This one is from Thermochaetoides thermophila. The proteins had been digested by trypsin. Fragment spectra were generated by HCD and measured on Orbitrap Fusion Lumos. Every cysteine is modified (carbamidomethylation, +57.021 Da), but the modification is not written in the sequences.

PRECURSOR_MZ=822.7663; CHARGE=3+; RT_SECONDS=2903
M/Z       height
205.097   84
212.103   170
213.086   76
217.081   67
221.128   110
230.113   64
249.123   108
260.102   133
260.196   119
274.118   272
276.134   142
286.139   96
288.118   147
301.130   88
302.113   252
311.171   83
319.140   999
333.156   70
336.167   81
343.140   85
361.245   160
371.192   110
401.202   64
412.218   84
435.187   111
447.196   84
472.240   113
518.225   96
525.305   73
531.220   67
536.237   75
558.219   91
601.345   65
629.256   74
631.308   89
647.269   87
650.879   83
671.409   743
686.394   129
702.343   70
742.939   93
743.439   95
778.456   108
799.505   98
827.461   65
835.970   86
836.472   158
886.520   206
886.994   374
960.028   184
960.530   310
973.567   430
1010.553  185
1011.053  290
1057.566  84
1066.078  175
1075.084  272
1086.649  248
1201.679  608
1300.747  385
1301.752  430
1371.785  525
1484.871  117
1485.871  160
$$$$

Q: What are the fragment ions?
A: y2 +IK = 260.196, y3 +T = 361.245, y6 +PNV = 671.409, y7 +K = 799.505, y9 +SS = 973.567, y10 +L = 1086.649, y11 +D = 1201.679, y11(2+) = 601.345, y12 +V = 1300.747, y12(2+) = 650.879, y13 +A = 1371.785, y13(2+) = 686.394, y14 +L = 1484.871, y14(2+) = 742.939, y15(2+) +A = 778.456, y16(2+) +D = 835.970, y18(2+) +FT = 960.028, y19(2+) +T = 1010.553, b3 +NGF = 319.140, b4 +Q = 447.196, y16-NH3(2+) = 827.461, b3-H2O = 301.130, b3-NH3 = 302.113, b5-NH3 = 531.220, int(GF) = 205.097, int(PN) = 212.103, int(TD) = 217.081, int(TF-CO) = 221.128, int(QT) = 230.113, int(TF) = 249.123, int(FQ) = 276.134, int(AVD) = 286.139, int(TDA) = 288.118, int(PNV) = 311.171, int(GFQ) = 333.156, int(DALA) = 371.192, int(TDAL) = 401.202, int(PNVT) = 412.218, int(FTDA) = 435.187, int(PNVTI) = 525.305, y14(2+) 13C = 743.439, y16(2+) 13C = 836.472, y18(2+) 13C = 960.530, y19(2+) 13C = 1011.053, y12 13C = 1301.752, y14 13C = 1485.871

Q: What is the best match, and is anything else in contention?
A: NGFQTFTDALAVDLSSKPNVTIK
Certainty: confident
Alternative assignments: none close

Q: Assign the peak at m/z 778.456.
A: The ion y15(2+) accounts for m/z 778.456: the last 15 residues (ALAVDLSSKPNVTIK), charge 2+.

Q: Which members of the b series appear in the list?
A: b3 and b4.

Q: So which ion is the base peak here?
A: The signal at m/z 319.140 corresponds to b3, namely the first 3 residues (NGF), charge 1+.

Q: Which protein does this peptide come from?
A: Amine oxidase domain-containing protein (CTHT_0057670, G0SCL6, Chaetomium thermophilum), residues 347 to 369.